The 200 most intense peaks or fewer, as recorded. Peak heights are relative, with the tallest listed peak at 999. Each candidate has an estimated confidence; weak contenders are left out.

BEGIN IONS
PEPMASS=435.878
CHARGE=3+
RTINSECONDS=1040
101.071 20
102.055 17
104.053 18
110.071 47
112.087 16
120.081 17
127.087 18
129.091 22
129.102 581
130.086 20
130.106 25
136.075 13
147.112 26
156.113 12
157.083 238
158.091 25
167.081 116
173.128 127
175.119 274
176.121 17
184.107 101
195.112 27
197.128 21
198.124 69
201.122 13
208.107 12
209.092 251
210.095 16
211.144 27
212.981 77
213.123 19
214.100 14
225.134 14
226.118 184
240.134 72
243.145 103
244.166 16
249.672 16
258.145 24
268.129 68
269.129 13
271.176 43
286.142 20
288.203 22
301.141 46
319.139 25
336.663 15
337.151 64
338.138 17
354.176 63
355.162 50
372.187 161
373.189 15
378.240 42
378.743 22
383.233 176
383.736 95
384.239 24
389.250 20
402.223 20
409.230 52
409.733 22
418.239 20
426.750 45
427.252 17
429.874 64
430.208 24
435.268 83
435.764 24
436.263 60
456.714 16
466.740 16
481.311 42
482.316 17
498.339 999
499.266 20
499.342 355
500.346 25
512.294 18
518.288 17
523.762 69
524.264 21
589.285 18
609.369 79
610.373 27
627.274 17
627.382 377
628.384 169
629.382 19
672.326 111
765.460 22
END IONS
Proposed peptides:
* QMNEREETIR - 0.90
Bonds covered: 8 of 9 | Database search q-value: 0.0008 | Organism: Dreissena polymorpha | Measured neutral mass: 1304.612 Da
Identified fragments: y1 = 175.119, y8(2+) = 523.762, p-18(3+) = 429.874, y2-17 = 271.176, y1-17 = 158.091, p-18(3+) M+1 = 430.208, y2 = 288.203, y8(2+) M+1 = 524.264, a1 = 101.071, y3 = 389.250, y6(2+) = 402.223, y9(2+) = 589.285, immonium M = 104.053, immonium E = 102.055, y1 M+1 = 176.121, y4 = 518.288, y7(2+) = 466.740, immonium R-17 = 112.087

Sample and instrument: Organism: Dreissena polymorpha. Enzyme used for proteolysis: trypsin. The instrument in this experiment was Q Exactive HF.